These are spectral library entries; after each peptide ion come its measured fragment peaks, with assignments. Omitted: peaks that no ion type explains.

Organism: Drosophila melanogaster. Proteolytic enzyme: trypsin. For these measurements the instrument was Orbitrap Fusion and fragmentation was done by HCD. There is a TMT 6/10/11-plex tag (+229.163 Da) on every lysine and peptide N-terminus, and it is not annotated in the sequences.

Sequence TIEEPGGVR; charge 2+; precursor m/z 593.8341
155.082,3.4 "internal PG"
157.097,1.9 "internal GV"
158.093,10.8 "y1-NH3"
175.119,40.4 "y1"
212.103,9.6 "internal PGG"
230.170,36.7 "intact tag"
243.134,1.6 "internal IE"
257.161,6.1 "y2-NH3"
274.188,2.6 "y2"
303.223,11.3 "a1"
311.172,11.2 "internal PGGV"
314.182,5.7 "y3-NH3"
331.218,28.0 "b1"
371.204,4.2 "y4-NH3"
388.231,2.1 "y4"
416.307,6.3 "a2"
426.292,2.2 "b2-H2O"
444.302,16.9 "b2"
468.257,28.8 "y5-NH3"
485.283,100.0 "y5"
545.351,7.7 "a3"
573.346,41.7 "b3"
584.831,10.2 "precursor-H2O++"
596.315,3.2 "y6-H2O"
597.299,1.5 "y6-NH3"
614.326,20.4 "y6"
674.394,17.9 "a4"
684.378,3.6 "b4-H2O"
702.389,60.4 "b4"
725.359,1.5 "y7-H2O"
743.370,11.1 "y7"
799.442,2.0 "b5"
856.457,20.6 "b6"
885.490,3.0 "a7"
895.474,2.3 "b7-H2O"
913.485,23.4 "b7"
984.560,2.9 "a8"
1012.557,2.1 "b8"
Conf.: 0.99

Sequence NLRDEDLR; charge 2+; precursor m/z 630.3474
157.108,1.1 "y1-H2O"
158.092,3.5 "y1-NH3"
175.119,19.5 "y1"
230.170,6.1 "intact tag"
270.192,1.2 "y2-H2O"
271.176,6.2 "y2-NH3"
288.202,100.0 "y2"
344.212,5.0 "b1"
364.715,1.7 "b4++"
403.229,2.5 "y3"
429.301,1.6 "a2"
457.297,3.1 "b2"
486.750,8.5 "b6++"
514.261,1.3 "y4-H2O"
532.272,5.9 "y4"
543.293,1.3 "b7++"
596.371,2.4 "b3-NH3"
613.398,3.2 "b3"
621.343,5.9 "precursor-H2O++"
621.835,23.1 "precursor-NH3++"
647.299,2.3 "y5"
711.398,6.1 "b4-NH3"
728.425,7.6 "b4"
829.472,3.4 "a5"
840.440,2.5 "b5-NH3"
857.467,5.5 "b5"
954.484,2.0 "b6-H2O"
955.467,17.4 "b6-NH3"
972.494,60.8 "b6"
Conf.: 0.99

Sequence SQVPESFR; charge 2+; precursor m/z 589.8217
120.081,18.5 "imm(F)"
158.092,14.7 "y1-NH3"
175.119,51.0 "y1"
199.108,5.5 "internal PE-CO"
207.113,13.8 "internal SF-CO"
227.103,15.6 "internal PE"
230.170,58.7 "intact tag"
235.108,7.7 "internal SF"
289.207,9.0 "a1"
296.124,8.0 "internal PES-H2O"
305.161,12.4 "y2-NH3"
314.134,14.4 "internal PES"
317.202,20.5 "b1"
322.187,7.2 "y2"
392.193,11.3 "y3-NH3"
409.219,43.0 "y3"
417.266,12.6 "a2"
427.250,6.8 "b2-H2O"
445.261,78.4 "b2"
461.203,4.3 "internal PESF"
516.334,38.7 "a3"
544.329,100.0 "b3"
580.816,10.9 "precursor-H2O++"
618.288,30.9 "y5-NH3"
635.315,45.2 "y5"
641.382,3.0 "b4"
734.384,13.8 "y6"
742.430,12.1 "a5"
770.425,34.1 "b5"
829.463,6.4 "a6"
839.447,9.4 "b6-H2O"
845.415,3.1 "y7-NH3"
857.457,21.0 "b6"
862.442,13.2 "y7"
Conf.: 0.99

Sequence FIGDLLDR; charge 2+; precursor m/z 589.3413
120.081,1.9 "imm(F)"
157.108,1.4 "y1-H2O"
158.092,8.3 "y1-NH3"
175.119,79.4 "y1"
199.180,1.9 "internal LL-CO"
201.123,1.2 "internal DL-CO"
227.175,1.4 "internal LL"
229.118,3.4 "internal DL"
230.170,40.4 "intact tag"
273.119,14.4 "y2-NH3"
286.139,7.4 "internal IGD"
290.146,4.5 "y2"
342.202,1.7 "internal DLL"
349.243,13.7 "a1"
377.238,31.2 "b1"
386.203,5.8 "y3-NH3"
399.223,3.4 "internal IGDL"
403.230,3.5 "y3"
462.327,4.5 "a2"
490.322,13.5 "b2"
499.287,3.0 "y4-NH3"
516.314,65.3 "y4"
547.344,6.6 "b3"
580.337,3.1 "precursor-H2O++"
614.313,2.3 "y5-NH3"
631.341,2.7 "y5"
662.371,100.0 "b4"
671.335,1.4 "y6-NH3"
688.362,13.5 "y6"
747.460,3.7 "a5"
775.455,37.7 "b5"
801.446,19.3 "y7"
860.544,1.9 "a6"
888.539,9.9 "b6"
1003.569,22.8 "b7"
Conf.: 0.99

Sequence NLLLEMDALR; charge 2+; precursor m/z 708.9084
157.133,5.5 "internal AL-CO"
158.092,10.9 "y1-NH3"
175.119,67.1 "y1"
185.128,5.3 "internal AL"
227.175,4.1 "internal LL"
230.170,55.5 "intact tag"
243.133,7.6 "internal LE"
247.074,5.2 "internal MD"
271.176,12.9 "y2-NH3"
288.202,6.0 "y2"
316.217,14.4 "a1"
318.111,5.8 "internal MDA"
342.213,7.1 "y3-NH3"
344.212,56.4 "b1"
358.105,5.5 "internal EMD-H2O"
359.239,100.0 "y3"
376.116,5.0 "internal EMD"
429.301,24.1 "a2"
457.240,4.9 "y4-NH3"
457.296,55.3 "b2"
474.266,5.4 "y4"
489.200,4.6 "internal LEMD"
542.385,7.0 "a3"
570.380,67.8 "b3"
605.306,26.5 "y5"
655.468,3.6 "a4"
683.464,45.4 "b4"
700.394,9.4 "precursor-NH3++"
734.348,11.4 "y6"
784.512,6.1 "a5"
812.506,53.8 "b5"
847.432,24.2 "y7"
943.546,9.1 "b6"
960.516,27.6 "y8"
1041.547,3.5 "b7-NH3"
1058.573,52.5 "b7"
1073.599,20.4 "y9"
1129.610,16.9 "b8"
Conf.: 0.99